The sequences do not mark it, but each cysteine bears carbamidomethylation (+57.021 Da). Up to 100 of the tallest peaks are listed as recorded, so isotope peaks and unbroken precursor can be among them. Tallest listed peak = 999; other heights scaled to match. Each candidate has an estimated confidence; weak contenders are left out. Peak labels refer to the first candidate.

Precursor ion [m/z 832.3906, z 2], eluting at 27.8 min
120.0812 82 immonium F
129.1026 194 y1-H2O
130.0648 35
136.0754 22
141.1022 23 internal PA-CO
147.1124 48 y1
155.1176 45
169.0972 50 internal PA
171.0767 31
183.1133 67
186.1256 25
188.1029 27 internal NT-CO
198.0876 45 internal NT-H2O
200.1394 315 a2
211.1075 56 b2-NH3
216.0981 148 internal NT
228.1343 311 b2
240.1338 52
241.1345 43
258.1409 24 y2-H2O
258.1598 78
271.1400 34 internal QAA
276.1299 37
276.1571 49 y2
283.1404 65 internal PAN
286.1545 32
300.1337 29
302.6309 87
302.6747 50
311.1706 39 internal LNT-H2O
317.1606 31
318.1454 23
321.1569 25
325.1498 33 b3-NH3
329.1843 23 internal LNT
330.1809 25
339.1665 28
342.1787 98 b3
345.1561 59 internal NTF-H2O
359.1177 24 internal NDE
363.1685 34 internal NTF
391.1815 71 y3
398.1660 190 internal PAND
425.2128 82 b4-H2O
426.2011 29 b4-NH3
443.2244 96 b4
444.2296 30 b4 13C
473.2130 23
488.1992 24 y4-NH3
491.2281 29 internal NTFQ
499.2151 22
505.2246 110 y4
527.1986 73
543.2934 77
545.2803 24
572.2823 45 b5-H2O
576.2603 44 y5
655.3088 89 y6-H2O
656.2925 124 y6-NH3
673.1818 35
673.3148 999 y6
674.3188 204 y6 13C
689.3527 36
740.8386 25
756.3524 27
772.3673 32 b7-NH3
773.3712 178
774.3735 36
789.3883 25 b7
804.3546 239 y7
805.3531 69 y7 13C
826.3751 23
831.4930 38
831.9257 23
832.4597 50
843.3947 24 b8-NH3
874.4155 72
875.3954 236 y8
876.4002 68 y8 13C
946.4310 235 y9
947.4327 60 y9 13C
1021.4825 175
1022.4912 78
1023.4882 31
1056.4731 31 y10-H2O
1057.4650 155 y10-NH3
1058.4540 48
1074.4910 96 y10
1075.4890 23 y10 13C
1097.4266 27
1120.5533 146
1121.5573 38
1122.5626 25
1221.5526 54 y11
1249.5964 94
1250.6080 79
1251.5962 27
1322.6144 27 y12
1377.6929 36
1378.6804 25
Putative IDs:
  NLNTFQAAMPANDEK [0.99]
Modifications: none
Formula: C70H110N20O25S
Calculated mass: 1662.7672 Da
Bonds covered: 13 of 14
Protein's organism: Echinococcus multilocularis
Order not shown by the fragments: N1-L2

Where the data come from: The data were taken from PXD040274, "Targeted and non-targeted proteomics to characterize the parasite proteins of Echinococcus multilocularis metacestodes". The sample comes from Echinococcus multilocularis. Digestion protease: trypsin. The technique used to fragment the peptides was HCD.